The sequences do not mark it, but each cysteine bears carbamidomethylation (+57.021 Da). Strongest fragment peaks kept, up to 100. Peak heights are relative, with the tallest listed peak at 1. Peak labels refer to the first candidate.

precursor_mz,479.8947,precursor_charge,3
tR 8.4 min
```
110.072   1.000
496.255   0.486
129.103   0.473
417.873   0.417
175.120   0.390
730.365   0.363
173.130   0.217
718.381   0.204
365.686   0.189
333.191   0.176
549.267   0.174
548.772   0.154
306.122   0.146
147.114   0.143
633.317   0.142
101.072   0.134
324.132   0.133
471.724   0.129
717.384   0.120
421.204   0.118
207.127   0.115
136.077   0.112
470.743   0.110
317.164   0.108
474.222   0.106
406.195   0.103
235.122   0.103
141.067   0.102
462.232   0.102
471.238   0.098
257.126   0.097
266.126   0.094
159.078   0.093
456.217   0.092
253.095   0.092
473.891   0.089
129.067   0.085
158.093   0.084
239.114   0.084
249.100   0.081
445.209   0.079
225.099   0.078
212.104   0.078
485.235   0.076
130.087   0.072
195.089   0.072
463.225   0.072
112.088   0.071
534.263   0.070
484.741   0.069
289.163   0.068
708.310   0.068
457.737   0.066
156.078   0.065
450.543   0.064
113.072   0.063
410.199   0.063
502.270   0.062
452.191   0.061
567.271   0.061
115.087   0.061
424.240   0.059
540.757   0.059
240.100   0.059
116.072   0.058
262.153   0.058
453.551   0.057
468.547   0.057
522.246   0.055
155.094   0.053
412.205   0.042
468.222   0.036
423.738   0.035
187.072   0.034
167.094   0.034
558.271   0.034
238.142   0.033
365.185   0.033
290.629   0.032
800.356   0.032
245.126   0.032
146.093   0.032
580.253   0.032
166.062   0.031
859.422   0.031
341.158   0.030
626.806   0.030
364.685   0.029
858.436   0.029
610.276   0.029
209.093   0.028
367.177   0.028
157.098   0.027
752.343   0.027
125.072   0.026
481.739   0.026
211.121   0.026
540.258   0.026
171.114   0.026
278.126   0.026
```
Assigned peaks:
mz,ion
101.07,imm(Q)
110.07,imm(H)
112.09,imm(R-NH3)
136.08,imm(Y)
158.09,y1-NH3
159.08,a2
175.12,y1
187.07,b2
207.13,int. PH-CO
225.10,int. DH-CO
235.12,int. PH
245.13,y2-NH3
253.10,int. DH
257.13,int. QQ
262.15,y2
266.13,int. HQ
290.63,b5^2+
306.12,b3-H2O
317.16,y5^2+
324.13,b3
333.19,y3
365.69,y6^2+
417.87,y10^3+
421.20,y7-NH3^2+
452.19,b4
456.22,y11^3+
473.89,parent-H2O^3+
474.22,parent-NH3^3+
484.74,y8-H2O^2+
485.24,y8-NH3^2+
496.26,y4
522.25,int. HQQQ
548.77,y9-H2O^2+
549.27,y9-NH3^2+
580.25,b5
633.32,y5
708.31,b6
730.37,y6
858.44,y7
Leading candidate: ADHQQQPHYASR
Match confidence: firm
Formula: C60H88N22O20; Calculated mass: 1436.6545 Da; Precursor mass error: +5.4 ppm; Intensity explained: 58%; Backbone bonds with an ion: 11 of 11; Observed mass: 1436.662 Da

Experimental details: The sample was taken from Homo sapiens. Recorded for this sample: method: Q Exactive, LC-MS/MS. The sample was digested using trypsin. Fragmented using HCD.